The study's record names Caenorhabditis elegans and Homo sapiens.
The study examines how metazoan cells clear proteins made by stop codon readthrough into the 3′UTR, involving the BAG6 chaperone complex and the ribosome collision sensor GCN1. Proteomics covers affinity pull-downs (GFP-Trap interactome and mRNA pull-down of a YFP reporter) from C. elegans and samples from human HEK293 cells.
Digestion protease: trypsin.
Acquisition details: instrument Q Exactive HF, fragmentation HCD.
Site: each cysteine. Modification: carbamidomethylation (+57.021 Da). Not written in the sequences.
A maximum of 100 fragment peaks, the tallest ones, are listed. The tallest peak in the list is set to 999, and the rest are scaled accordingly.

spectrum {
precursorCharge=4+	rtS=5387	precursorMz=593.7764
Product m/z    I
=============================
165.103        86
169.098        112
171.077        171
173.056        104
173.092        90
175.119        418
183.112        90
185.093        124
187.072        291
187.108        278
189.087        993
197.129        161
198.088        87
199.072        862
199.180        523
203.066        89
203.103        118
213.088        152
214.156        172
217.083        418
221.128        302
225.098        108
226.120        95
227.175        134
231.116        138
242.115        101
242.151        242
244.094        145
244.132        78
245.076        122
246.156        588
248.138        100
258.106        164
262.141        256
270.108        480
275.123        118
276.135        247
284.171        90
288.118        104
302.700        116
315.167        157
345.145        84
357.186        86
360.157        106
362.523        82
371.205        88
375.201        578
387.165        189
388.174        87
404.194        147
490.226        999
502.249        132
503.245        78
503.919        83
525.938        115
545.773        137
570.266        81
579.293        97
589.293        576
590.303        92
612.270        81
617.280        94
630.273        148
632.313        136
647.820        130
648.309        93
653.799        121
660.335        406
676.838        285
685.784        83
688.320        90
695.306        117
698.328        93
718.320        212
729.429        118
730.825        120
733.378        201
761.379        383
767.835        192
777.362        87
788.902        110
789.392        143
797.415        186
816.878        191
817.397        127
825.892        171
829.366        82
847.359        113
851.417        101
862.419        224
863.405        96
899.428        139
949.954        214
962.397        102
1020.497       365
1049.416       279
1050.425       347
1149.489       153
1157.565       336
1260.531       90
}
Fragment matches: 175.119: y1 | 246.156: y2 | 375.201: y3 | 490.226: y4 | 589.293: y5 | 660.335: y6 | 761.379: y7 | 862.419: y8 | 1020.497: y10 | 1157.565: y11 | 647.820: y12^2 | 825.892: y15^2 | 899.428: y16^2 | 949.954: y17^2 | 217.083: b2 | 288.118: b3 | 345.145: b4 | 357.186: y3-H2O | 570.266: y11-H2O^2 | 816.878: y15-H2O^2 | 199.072: b2-H2O | 270.108: b3-H2O | 189.087: a2 | 173.092: internal-TA | 185.093: internal-TT-H2O | 187.072: internal-GE | 203.103: internal-TT | 225.098: internal-HS | 244.094: internal-EN | 245.076: internal-DE | 258.106: internal-AGE | 275.123: internal-HH | 502.249: internal-NIHH
Possible identities:
  DTAGETFENIHHSATTAVDEAR (prob. 0.99)
PTMs: none
Precursor mass error: +3.7 ppm
Explained intensity: 52%
Bond coverage: 17 of 21
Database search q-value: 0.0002
From protein: Plant Late Embryo Abundant (LEA) related (lea-1, H2FLL1)
Organism: Caenorhabditis elegans
Likely co-fragmented peptide: ILQFQVSDESEMSHK [z=3] - 227.175: b2 | 284.171: y2 | 371.205: y3 | 718.320: y6 | 729.429: b6 | 847.359: y7 | 1049.416: y9